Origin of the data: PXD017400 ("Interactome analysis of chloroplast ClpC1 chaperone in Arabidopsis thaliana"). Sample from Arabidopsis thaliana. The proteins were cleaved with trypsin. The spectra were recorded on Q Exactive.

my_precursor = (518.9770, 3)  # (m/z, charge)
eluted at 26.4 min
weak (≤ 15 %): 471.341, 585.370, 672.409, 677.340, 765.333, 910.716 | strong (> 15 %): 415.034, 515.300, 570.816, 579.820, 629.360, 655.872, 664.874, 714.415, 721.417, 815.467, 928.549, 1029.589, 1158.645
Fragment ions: [(664.874, "y12(2+)"), (815.467, "y7"), (1158.645, "y10"), (1029.589, "y9"), (928.549, "y8"), (629.360, "y11(2+)"), (579.820, "y10(2+)"), (714.415, "y6"), (570.816, "y10-H2O(2+)"), (721.417, "y13(2+)"), (655.872, "y12-H2O(2+)"), (515.300, "y9(2+)"), (585.370, "y5")]
Candidate peptides:
  LLAVETLTENPKVK - 99%
Elemental formula: C70H123N17O22 | Calculated monoisotopic mass: 1553.9029 Da | Mass error: +4.1 ppm | Matched intensity: 86% | Cleavages seen: 9 of 13 | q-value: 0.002 | Neutral mass: 1553.909 Da